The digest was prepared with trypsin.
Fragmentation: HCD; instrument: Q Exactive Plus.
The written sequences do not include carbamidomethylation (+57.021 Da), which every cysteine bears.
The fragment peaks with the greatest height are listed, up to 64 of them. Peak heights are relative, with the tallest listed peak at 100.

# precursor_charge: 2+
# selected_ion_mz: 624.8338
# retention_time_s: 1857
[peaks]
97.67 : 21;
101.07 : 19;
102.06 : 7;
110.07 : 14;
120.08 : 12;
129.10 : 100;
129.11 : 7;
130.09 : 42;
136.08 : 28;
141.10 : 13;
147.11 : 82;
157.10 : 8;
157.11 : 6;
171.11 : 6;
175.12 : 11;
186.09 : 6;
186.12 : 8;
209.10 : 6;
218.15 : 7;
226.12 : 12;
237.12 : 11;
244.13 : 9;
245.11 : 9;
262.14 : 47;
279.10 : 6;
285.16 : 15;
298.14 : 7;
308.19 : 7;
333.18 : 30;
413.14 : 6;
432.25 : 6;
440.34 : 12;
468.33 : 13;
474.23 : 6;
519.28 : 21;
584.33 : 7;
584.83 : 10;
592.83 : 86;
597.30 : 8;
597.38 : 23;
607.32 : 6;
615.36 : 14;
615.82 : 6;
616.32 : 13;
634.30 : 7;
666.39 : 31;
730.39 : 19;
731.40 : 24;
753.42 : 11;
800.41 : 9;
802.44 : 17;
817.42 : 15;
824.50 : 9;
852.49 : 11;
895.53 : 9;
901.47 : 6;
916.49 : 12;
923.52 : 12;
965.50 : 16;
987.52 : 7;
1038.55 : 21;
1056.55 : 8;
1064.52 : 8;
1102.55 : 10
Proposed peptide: RVLVM(ox)DSVADK
How sure: confident
Runners-up: -
Modifications: oxidation on M5 | Molecular formula: C52H93N15O18S | Precursor mass error: -1.1 ppm | Bond coverage: 7 of 10 | Order taken from the database: R1-V4
Ions assigned: 147.11 [y1], 262.14 [y2], 333.18 [y3], 432.25 [y4], 519.28 [y5], 634.30 [y6], 468.33 [b4], 615.36 [b5], 308.19 [b5^2+], 730.39 [b6], 817.42 [b7], 916.49 [b8], 987.52 [b9], 1102.55 [b10], 129.10 [y1-H2O], 130.09 [y1-NH3], 244.13 [y2-H2O], 245.11 [y2-NH3], 666.39 [b6-CH4SO], 800.41 [b7-NH3], 852.49 [b8-CH4SO], 1038.55 [b10-CH4SO], 129.11 [a1], 440.34 [a4], 592.83 [p-CH4SO^2+], 615.82 [p-H2O^2+], 616.32 [p-NH3^2+]